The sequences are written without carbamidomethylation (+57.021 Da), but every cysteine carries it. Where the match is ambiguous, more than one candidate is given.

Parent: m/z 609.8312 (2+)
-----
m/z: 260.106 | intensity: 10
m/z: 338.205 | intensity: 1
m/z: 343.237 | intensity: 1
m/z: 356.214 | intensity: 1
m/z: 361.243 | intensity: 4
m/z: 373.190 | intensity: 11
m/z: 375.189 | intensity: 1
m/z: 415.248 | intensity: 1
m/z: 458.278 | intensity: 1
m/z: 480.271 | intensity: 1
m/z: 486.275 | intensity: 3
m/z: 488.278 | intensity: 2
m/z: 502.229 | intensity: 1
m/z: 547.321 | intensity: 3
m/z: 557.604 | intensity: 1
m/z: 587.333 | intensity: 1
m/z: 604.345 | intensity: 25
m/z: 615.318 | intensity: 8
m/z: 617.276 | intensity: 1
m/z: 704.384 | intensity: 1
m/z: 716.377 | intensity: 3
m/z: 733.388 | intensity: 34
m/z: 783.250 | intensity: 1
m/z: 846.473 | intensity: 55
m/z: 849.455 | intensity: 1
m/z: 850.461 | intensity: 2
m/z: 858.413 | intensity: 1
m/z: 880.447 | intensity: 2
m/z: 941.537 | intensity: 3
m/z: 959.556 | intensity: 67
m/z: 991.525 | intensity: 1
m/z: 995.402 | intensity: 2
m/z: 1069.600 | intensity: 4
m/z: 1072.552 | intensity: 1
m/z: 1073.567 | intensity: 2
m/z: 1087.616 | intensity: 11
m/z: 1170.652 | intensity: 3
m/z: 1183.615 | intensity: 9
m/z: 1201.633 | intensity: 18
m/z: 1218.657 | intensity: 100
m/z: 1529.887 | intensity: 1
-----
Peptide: MQILEGWK[+86.0368]K [0.90]
Modified residues: hydroxyisobutyrylation on K8 | Chemical formula: C56H91N13O15S | Mass error: +0.0 ppm | Explained intensity: 85% | Cleavages seen: 8 of 8 | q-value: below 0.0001 | Protein's organism: Mus musculus | Observed mass: 1217.648 Da | Order not shown by the fragments: none
Peak labels: 260.106 (b2) | 361.243 (y2) | 373.190 (b3) | 458.278 (a4) | 486.275 (b4) | 547.321 (y3) | 604.345 (y4) | 615.318 (b5) | 733.388 (y5) | 846.473 (y6) | 858.413 (b7) | 941.537 (y7-H2O) | 959.556 (y7) | 1069.600 (y8-H2O) | 1072.552 (b8) | 1087.616 (y8) | 1218.657 (prec)

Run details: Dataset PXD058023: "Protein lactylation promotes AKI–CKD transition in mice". The biological material was derived from Mus musculus. Sample details: material: kidney. Cleavage enzyme: trypsin. Instrument used: timsTOF Pro. Fragment m/z values are singly charged equivalents where a charge could be assigned, and as recorded otherwise.